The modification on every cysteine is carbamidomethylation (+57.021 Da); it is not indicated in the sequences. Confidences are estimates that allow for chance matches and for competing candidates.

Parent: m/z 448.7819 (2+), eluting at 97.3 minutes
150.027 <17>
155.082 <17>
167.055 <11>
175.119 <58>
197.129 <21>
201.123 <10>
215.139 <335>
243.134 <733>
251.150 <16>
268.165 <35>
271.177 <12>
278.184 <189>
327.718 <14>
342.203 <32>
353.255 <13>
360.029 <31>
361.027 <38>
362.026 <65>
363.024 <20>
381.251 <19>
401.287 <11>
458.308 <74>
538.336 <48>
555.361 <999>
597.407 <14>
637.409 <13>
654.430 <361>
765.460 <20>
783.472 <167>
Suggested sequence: IEVPGLIR
How sure: confident, 99%
Also possible: n/a
Calculated monoisotopic mass: 895.5491 Da | Bonds covered: 6 of 7 | From protein: SoxAX cytochrome complex subunit A (aq_1807, O67673) | Location: 260-267 | Taxon: Aquifex aeolicus | Observed mass: 895.549 Da | Residues the ladder does not order: none
Annotation: int(PG) 155.082, y(1) 175.119, int(VP) 197.129, a(2) 215.139, b(2) 243.134, int(PGL) 268.165, y(2)-NH3 271.177, y(5)++ 278.184, y(6)++ 327.718, b(3) 342.203, int(PGLI) 381.251, y(3) 401.287, y(4) 458.308, y(5)-NH3 538.336, y(5) 555.361, y(6)-NH3 637.409, y(6) 654.430, y(7)-H2O 765.460, y(7) 783.472

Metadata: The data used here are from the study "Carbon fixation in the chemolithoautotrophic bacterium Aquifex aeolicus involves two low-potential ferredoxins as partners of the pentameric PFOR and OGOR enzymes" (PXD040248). Sample from Aquifex aeolicus. The protease here was trypsin. Acquisition: HCD on Q Exactive.